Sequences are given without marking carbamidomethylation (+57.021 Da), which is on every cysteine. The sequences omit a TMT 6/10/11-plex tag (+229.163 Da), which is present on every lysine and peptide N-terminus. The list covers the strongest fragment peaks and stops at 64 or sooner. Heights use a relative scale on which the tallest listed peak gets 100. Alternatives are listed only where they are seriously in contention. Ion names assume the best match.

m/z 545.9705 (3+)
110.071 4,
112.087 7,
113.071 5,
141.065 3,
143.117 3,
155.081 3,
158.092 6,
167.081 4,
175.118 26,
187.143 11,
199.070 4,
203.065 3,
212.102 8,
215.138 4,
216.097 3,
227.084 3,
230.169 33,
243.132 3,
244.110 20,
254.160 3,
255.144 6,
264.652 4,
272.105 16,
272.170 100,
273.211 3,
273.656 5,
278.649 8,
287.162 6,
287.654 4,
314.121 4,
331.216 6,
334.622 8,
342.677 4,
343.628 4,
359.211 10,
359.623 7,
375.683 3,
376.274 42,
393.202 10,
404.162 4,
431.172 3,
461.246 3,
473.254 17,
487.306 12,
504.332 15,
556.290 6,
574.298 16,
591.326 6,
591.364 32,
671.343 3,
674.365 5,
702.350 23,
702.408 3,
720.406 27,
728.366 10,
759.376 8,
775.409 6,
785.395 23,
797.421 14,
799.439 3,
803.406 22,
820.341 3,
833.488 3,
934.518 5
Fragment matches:
230.169 → whole tag
331.216 → a1
359.211 → b1
376.274 → y1
473.254 → b2
487.306 → y2-17
504.332 → y2
556.290 → b3-18
574.298 → b3
591.364 → y3
720.406 → y4
775.409 → a5
785.395 → b5-18
803.406 → b5
833.488 → y5
Interpretation: ENTQTIESQK
Estimated probability: 0.99
Modified residues: only the fixed ones | Molecular formula: C63[13C]8H120N16[15N]2O25 | Monoisotopic mass: 1634.8881 Da | Share of listed intensity explained: 40% | Bonds covered: 8 of 9 | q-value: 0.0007 | Species: Chlamydomonas reinhardtii | Observed mass: 1634.890 Da | Order taken from the database: Q4-T5

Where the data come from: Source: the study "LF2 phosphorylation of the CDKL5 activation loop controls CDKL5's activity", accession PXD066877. Source species: Chlamydomonas reinhardtii. Conditions of this sample: method: TMT 6-plex, Q Exactive Plus. Proteins were proteolysed with trypsin. The experiment used HCD for fragmentation.